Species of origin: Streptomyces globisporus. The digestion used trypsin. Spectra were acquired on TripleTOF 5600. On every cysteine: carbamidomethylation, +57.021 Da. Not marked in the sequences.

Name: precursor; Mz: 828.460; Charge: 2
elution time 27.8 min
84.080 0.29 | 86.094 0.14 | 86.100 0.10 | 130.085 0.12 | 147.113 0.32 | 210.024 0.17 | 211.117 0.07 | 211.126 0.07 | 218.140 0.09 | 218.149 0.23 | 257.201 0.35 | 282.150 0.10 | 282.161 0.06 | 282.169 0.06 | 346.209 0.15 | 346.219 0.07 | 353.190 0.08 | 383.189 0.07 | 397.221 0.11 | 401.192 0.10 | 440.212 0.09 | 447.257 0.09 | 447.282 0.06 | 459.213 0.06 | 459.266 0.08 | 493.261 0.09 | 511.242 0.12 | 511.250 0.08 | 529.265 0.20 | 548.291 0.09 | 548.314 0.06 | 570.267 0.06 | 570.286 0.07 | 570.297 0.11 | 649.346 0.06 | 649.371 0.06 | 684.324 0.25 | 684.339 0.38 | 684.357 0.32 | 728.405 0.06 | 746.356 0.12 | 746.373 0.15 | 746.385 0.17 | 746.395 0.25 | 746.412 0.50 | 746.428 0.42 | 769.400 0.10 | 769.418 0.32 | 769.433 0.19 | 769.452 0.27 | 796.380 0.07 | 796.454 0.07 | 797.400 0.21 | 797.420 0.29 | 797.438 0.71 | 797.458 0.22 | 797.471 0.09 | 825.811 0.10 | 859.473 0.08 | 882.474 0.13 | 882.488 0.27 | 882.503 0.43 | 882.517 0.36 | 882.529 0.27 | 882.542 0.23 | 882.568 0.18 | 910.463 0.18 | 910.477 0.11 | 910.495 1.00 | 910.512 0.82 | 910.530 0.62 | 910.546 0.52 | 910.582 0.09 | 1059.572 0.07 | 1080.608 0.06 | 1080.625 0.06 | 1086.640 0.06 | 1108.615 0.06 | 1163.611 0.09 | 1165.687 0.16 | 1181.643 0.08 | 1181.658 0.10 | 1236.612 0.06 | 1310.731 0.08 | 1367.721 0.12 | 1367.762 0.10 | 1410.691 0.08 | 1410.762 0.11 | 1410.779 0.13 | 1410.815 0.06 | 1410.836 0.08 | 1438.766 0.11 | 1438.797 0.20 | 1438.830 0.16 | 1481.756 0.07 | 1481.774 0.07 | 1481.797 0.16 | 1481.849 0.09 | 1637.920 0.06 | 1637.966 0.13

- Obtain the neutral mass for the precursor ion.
  A neutral mass of 1654.905 Da follows from (m/z − 1.00728) × 2.

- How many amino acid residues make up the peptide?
  17 amino acid residues.

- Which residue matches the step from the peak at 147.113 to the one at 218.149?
  For a gap of 71.036, the match is alanine (A), with residue mass 71.037.

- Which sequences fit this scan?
  ARAAAENIIPTTTGAAK
Confidence: 99%

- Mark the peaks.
  84.080 [imm K-NH3] | 86.094 [imm L/I] | 130.085 [y1-NH3] | 147.113 [y1] | 211.117 [b2-NH3] | 218.149 [y2] | 282.161 [b3-NH3] | 346.209 [y4] | 353.190 [b4-NH3] | 447.257 [y5] | 529.265 [internal PTTTGA] | 548.314 [y6] | 570.297 [b6] | 649.346 [y7] | 684.339 [b7] | 684.357 [b14 2+] | 728.405 [y8-H2O] | 746.395 [b16-H2O 2+] | 746.412 [y8] | 769.433 [a8] | 797.420 [b8] | 859.473 [y9] | 882.517 [a9] | 910.512 [b9] | 1108.615 [b11] | 1310.731 [b13] | 1367.721 [b14] | 1410.762 [y15-H2O] | 1410.779 [a15] | 1438.766 [b15]

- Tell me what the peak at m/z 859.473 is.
  Ion: y9. m/z: 859.473. Corresponds to the last 9 residues (IPTTTGAAK), charge 1+.

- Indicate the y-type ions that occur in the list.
  y1, y2, y4, y5, y6, y7, y8 and y9.

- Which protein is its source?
  NAD-dependent glyceraldehyde-3-phosphate dehydrogenase (EC) (SGL43_04840, A0ABN8VAE4), residues 199 to 215; the same sequence is also encoded elsewhere (other genes: 1).

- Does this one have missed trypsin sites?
  Cleavage was missed after R2, for a total of 1.